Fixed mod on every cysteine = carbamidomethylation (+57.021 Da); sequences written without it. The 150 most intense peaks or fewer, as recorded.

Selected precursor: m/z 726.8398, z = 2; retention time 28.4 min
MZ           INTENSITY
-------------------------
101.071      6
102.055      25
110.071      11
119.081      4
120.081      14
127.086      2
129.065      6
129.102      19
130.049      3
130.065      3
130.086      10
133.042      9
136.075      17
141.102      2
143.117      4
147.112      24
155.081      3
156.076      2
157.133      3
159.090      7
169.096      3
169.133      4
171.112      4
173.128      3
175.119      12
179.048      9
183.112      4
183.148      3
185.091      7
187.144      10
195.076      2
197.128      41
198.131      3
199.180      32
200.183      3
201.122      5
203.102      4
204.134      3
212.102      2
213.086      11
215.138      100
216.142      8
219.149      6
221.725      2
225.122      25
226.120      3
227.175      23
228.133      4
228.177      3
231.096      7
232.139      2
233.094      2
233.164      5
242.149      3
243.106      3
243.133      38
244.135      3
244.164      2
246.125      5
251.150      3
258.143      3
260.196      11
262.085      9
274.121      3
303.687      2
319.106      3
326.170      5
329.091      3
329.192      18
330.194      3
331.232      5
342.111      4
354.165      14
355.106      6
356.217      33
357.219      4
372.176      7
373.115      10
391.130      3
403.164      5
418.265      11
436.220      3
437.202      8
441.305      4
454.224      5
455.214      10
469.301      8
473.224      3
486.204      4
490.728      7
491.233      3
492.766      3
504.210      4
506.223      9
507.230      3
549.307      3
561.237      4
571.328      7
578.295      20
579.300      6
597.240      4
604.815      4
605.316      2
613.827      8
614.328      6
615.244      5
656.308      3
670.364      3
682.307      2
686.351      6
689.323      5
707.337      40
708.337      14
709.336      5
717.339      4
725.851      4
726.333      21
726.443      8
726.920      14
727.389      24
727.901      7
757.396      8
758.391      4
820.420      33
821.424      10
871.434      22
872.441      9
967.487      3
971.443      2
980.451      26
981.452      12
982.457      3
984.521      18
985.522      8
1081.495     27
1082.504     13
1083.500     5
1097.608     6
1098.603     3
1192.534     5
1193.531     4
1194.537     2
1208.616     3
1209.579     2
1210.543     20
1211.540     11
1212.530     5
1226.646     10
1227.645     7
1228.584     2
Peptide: EIETCIECSALK
Conf.: almost certain
Modifications: only the fixed ones; Formula: C59H101N15O23S2; Calculated mass: 1451.6636 Da; Bond coverage: 10 of 11; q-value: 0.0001; Measured neutral mass: 1451.665 Da
Identified fragments: 147.112 y1, 260.196 y2, 331.232 y3, 418.265 y4, 578.295 y5, 707.337 y6, 820.420 y7, 980.451 y8, 490.728 y8++, 1081.495 y9, 1210.543 y10, 243.133 b2, 372.176 b3, 473.224 b4, 129.102 y1-H2O, 130.086 y1-NH3, 689.323 y6-H2O, 1192.534 y10-H2O, 225.122 b2-H2O, 354.165 b3-H2O, 455.214 b4-H2O, 615.244 b5-H2O, 102.055 a1, 215.138 a2, 203.102 internal ET-CO, 213.086 internal ET-H2O, 231.096 internal ET, 246.125 internal CI-CO, 262.085 internal TC, 274.121 internal CI, 319.106 internal CSA, 373.115 internal ETC-H2O, 391.130 internal ETC, 403.164 internal CIE, 504.210 internal IETC, 133.042 C(cam) immonium, 216.142 a2 13C, 244.135 b2 13C, 491.233 y8++ 13C, 579.300 y5 13C, 708.337 y6 13C, 709.336 y6 13C2, 821.424 y7 13C, 981.452 y8 13C, 982.457 y8 13C2, 1082.504 y9 13C, 1083.500 y9 13C2, 1193.531 y10-H2O 13C, 1194.537 y10-H2O 13C2, 1211.540 y10 13C
Apparently also in the isolation window: LIEILNADNKPGR [z=2] - 175.119 y1, 227.175 b2, 232.139 y2, 329.192 y3, 356.217 b3, 469.301 b4, 571.328 y5, 686.351 y6, 757.396 y7, 871.434 y8, 984.521 y9, 1097.608 y10, 1226.646 y11

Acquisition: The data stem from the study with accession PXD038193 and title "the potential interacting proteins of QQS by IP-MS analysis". Sample source (organism): Arabidopsis thaliana. Conditions of this sample: material: anthers; time: flower stage 12-15; genotype: wild type; extract: anti-FLAG immunoprecipitation. Digestion enzyme: trypsin. How were the spectra acquired? On LTQ, using HCD.